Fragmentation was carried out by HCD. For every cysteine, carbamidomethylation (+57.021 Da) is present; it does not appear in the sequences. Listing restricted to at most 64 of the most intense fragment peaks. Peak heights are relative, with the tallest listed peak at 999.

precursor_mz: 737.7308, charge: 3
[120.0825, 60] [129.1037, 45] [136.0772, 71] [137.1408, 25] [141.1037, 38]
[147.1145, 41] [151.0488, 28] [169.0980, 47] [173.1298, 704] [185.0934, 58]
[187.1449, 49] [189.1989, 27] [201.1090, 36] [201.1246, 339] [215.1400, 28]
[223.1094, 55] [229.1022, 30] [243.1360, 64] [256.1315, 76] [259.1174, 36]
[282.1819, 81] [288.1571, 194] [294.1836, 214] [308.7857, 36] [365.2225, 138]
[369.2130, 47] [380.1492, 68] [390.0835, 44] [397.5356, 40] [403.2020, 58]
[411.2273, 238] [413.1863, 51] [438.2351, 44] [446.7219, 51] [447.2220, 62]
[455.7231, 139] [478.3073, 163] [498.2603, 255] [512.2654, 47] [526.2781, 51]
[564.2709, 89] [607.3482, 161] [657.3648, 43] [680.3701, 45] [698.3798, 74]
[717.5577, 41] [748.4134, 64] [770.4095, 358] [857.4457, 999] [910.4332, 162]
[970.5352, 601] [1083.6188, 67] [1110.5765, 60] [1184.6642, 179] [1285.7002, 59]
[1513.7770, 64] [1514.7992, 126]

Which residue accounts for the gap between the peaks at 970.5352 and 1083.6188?
With a residue mass of 113.0841, leucine or isoleucine (L/I) matches the gap of 113.0836.

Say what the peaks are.
y7+ at 857.45, a2+ at 173.13, y8+ at 970.54, y6+ at 770.41, b2+ at 201.12, internal-PALE at 411.23, y2+ at 294.18, b3+ at 288.16, y10+ at 1184.66, y4+ at 478.31, y5+ at 607.35, y3+ at 365.22, internal-PAL at 282.18, internal-SPA at 256.13, b7+ at 698.38, immonium Y at 136.08, internal-SYE at 380.15, y9+ at 1083.62, y13-H2O++ at 748.41, internal-LE at 243.14, y13+ at 1513.78, immonium F at 120.08, b11-H2O+ at 1110.58, y11+ at 1285.70, internal-SP at 185.09, internal-TL-CO at 187.14, internal-PA at 169.10, internal-ISPA at 369.21, y1-H2O+ at 129.10, b7-H2O+ at 680.37, b5-H2O+ at 438.24, internal-PMTTLL at 657.36, y1+ at 147.11, internal-PA-CO at 141.10, internal-PM-CO at 201.11, internal-PM at 229.10, internal-TL at 215.14

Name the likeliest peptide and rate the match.
SISPALEPMTTLLSYELAFK
Assignment confidence: 99%
Not ruled out: none

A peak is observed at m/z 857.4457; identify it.
Identity of m/z 857.4457: y7+ - the last 7 residues (SYELAFK), charge 1+.